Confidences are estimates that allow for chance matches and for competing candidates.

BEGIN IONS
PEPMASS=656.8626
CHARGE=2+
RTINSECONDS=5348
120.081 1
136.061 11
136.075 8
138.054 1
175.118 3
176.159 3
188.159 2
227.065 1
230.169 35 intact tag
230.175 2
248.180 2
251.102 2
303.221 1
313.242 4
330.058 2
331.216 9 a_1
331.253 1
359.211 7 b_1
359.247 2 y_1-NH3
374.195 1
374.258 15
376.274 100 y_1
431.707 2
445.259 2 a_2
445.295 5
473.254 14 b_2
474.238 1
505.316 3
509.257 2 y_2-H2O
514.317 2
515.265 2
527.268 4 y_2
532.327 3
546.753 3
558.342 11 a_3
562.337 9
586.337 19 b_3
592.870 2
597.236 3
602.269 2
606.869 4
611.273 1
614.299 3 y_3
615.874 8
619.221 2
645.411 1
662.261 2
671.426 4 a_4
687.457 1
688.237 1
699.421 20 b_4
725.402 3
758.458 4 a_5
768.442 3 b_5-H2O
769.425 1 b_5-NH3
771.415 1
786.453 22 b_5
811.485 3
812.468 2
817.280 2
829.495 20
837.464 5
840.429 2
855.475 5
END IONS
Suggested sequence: [+229.1629]-ENLLSC[+47.9847]K[+229.1629] (strong)
Elemental formula: C49[13C]8H99N11[15N]2O19S
Error: -0.3 ppm
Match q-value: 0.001
Protein's organism: Homo sapiens
Residues whose order the peaks leave open: none

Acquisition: Sample species: Homo sapiens. The sample: material: cells; medium: IMDM with GlutaMAX and 10% fetal bovine serum; extract: pSer/pThr phosphopeptides (Ti4+-IMAC). Digestion of the proteins employed trypsin. Fragmentation by HCD; spectra measured on Q Exactive Plus.